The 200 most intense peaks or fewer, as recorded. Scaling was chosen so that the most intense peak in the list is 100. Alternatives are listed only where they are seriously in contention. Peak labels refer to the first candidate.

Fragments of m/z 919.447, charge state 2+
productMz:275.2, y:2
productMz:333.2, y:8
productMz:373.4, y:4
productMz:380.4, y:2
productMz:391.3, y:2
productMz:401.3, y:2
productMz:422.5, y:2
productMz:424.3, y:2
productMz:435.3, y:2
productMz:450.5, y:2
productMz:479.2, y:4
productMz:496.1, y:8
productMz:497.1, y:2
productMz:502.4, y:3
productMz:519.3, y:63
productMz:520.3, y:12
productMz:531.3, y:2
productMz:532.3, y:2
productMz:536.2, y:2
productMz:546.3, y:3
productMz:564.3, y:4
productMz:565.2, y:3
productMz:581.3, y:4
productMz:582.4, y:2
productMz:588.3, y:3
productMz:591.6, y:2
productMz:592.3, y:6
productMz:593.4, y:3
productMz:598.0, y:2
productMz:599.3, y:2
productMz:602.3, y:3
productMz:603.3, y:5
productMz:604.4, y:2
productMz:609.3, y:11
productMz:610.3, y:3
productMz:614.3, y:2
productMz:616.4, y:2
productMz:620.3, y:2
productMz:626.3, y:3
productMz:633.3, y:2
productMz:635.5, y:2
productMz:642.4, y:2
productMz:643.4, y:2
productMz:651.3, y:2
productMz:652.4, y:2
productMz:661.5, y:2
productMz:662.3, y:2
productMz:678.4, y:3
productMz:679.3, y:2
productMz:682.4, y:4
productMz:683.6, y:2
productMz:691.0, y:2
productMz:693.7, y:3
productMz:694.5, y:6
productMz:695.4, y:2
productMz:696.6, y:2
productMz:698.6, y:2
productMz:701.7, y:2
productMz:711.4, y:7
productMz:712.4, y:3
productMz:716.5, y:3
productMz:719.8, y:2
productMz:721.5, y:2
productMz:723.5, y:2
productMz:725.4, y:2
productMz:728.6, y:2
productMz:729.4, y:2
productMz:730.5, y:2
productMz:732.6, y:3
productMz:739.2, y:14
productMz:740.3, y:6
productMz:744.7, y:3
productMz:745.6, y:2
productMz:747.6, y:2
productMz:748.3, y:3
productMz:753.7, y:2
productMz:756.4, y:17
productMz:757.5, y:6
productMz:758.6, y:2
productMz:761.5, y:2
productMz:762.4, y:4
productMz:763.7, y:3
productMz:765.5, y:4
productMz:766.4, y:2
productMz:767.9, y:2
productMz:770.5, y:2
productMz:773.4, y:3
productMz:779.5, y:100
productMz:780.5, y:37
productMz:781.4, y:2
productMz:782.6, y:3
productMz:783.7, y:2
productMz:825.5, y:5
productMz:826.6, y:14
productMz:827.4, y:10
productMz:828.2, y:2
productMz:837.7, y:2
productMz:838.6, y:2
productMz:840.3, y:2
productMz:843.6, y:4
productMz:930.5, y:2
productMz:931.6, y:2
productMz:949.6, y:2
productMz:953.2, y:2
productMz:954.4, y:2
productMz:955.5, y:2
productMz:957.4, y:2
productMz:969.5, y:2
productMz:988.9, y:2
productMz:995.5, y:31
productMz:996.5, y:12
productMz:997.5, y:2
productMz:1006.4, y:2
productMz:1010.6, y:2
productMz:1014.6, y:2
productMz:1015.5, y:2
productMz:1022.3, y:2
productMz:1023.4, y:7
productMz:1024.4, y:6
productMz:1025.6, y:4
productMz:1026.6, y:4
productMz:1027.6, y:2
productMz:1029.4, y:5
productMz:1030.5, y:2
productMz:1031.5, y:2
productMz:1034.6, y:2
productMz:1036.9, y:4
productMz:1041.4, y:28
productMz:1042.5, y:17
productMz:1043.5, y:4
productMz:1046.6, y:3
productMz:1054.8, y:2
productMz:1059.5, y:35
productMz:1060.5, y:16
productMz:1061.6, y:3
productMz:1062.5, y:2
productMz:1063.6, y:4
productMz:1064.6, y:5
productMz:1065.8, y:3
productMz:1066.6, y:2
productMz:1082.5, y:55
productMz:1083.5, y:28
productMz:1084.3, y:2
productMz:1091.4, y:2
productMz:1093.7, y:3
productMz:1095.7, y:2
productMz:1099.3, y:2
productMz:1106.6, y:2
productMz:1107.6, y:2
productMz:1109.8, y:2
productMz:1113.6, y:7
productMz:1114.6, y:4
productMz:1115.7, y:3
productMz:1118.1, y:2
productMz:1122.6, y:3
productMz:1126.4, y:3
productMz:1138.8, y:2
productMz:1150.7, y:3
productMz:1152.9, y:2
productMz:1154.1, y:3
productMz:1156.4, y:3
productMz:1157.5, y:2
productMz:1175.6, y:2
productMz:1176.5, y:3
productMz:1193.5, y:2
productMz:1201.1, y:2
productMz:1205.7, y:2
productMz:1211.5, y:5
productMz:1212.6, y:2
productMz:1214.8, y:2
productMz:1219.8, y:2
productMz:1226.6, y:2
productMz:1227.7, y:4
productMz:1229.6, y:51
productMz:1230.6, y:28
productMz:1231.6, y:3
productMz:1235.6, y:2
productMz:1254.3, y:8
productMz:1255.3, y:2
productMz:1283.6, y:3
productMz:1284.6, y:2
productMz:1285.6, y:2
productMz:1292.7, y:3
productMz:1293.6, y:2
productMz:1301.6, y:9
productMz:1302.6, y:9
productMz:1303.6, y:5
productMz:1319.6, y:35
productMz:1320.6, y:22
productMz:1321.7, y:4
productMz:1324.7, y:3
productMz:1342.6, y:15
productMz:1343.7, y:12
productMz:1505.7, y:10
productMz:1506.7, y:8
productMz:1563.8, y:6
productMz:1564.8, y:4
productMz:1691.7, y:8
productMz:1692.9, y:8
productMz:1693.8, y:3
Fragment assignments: y4+ = 519.3, y5+ = 682.4, y6+ = 779.5, y8+ = 995.5, y9+ = 1082.5, y10+ = 1229.6, y11+ = 1342.6, y12+ = 1505.7, b3+ = 333.2, b5+ = 609.3, b6+ = 756.4, b8+ = 930.5, b9+ = 1059.5, b11+ = 1319.6, b13+ = 1563.8, b14+ = 1691.7, y6-NH3+ = 762.4, y9-H2O+ = 1064.6, y11-H2O+ = 1324.7, b4-NH3+ = 479.2, b5-NH3+ = 592.3, b6-NH3+ = 739.2, b7-H2O+ = 825.5, b9-H2O+ = 1041.4, b11-H2O+ = 1301.6, a5+ = 581.3, y4+ 13C = 520.3, b5-NH3+ 13C = 593.4, b5+ 13C = 610.3, b6-NH3+ 13C = 740.3, b6+ 13C = 757.5, y6+ 13C = 780.5, y8+ 13C = 996.5, b9+ 13C = 1060.5, y9-H2O+ 13C = 1065.8, y9+ 13C = 1083.5, y10+ 13C = 1230.6, b11+ 13C = 1320.6, y11+ 13C = 1343.7, y12+ 13C = 1506.7, b13+ 13C = 1564.8, b14+ 13C = 1692.9
First choice: NAFYLFSSEPYPFQK (prob. 99%)
Chemical formula: C90H120N18O24
Bonds covered: 11 of 14
Protein: ABC-type Fe3+-siderophores transport systems (fecB, Q6MKK3)
Neutral mass: 1836.879 Da
Stretches of unproven order: N1-F3, P12-F13

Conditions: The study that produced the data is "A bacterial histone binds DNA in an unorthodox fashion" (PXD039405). Sample details: organism: Bdellovibrio bacteriovorus; material: cells; extract: sucrose gradient top fraction (soluble cytosolic proteins); method: LTQ Orbitrap Velos, CID, 120 min stepped gradient. The protease used was trypsin. Frag. method: CID. Fragments were measured at unit resolution, so match them within 0.5 m/z.